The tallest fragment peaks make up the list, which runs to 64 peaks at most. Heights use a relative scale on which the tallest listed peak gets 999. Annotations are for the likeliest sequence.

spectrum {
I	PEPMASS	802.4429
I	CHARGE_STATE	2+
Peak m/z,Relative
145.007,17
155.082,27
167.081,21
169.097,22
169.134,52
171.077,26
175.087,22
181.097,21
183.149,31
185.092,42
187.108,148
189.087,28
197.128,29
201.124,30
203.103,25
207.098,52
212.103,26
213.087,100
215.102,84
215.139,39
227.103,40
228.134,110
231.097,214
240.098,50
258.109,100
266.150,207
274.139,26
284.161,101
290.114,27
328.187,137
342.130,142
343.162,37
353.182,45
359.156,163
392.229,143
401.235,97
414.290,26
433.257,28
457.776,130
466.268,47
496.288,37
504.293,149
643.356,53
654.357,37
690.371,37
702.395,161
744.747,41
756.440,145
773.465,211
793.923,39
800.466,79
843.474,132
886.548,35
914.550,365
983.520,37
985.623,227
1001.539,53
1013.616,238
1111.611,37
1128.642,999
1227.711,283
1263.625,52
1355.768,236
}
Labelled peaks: 433.257 is b3, 504.293 is b4, 702.395 is b6, 401.235 is b7^2, 914.550 is b8, 457.776 is b8^2, 1013.616 is b9, 1128.642 is b10, 1227.711 is b11, 1355.768 is b12, 231.097 is y2-18, 359.156 is y3-18, 392.229 is b7-18^2, 1111.611 is b10-17, 886.548 is a8, 985.623 is a9, 793.923 is precursor-17^2, 169.097 is internal AP, 187.108 is internal VD-28, 201.124 is internal TV, 215.102 is internal VD, 228.134 is internal VQ, 240.098 is internal QE-18, 258.109 is internal QE, 328.187 is internal LVD, 343.162 is internal DVQ
Potential peptides:
* RYIAPTVLVDVQET (prob. 99%)
Elemental formula: C72H118N18O23 | Calculated monoisotopic mass: 1602.8617 Da | Precursor mass error: +5.9 ppm | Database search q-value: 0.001 | Residues whose order the peaks leave open: R1-I3, P5-T6, E13-T14

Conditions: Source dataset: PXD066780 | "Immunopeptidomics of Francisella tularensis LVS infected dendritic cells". The study identifies MHC class II peptides from Francisella tularensis presented by mouse bone marrow-derived dendritic cells infected with the LVS strain or its dsbA deletion mutant, with lipopolysaccharide-stimulated uninfected cells as controls. It also compares the proteomes of in vitro cultured LVS and LVS dsbA mutant bacteria by label-free quantitation. Protease digestion: not performed. The measurements were made on Q Exactive.